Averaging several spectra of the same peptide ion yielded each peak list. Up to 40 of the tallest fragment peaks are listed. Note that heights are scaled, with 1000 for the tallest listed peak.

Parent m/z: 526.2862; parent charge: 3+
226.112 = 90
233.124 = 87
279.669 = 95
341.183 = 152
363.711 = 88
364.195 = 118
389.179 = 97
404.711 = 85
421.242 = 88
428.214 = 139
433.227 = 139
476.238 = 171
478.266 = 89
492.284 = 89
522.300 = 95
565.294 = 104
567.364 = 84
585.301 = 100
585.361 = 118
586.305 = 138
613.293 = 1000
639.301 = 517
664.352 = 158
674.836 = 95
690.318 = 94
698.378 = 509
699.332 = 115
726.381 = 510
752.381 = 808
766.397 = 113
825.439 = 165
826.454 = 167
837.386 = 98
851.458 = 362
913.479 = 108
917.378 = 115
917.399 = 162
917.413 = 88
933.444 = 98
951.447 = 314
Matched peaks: y4 = 476.238; y5 +Y = 639.301; y6 +L = 752.381; y7 +V = 851.458; b4 = 428.214; b6 +AN = 613.293; b7 +I = 726.381; b8 +V = 825.439; b8-NH3^2+ = 404.711; a6 = 585.301; a7 = 698.378; b8 isotope = 826.454
Call: RDGVANIVLYAETR (confidence 90%)
Mods: none
Cleavages seen: 6 of 13
Order not fixed by the main ion series: R1-V4, A5-N6, A11-R14

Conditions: Species: Zea mays. Fragmentation = CID.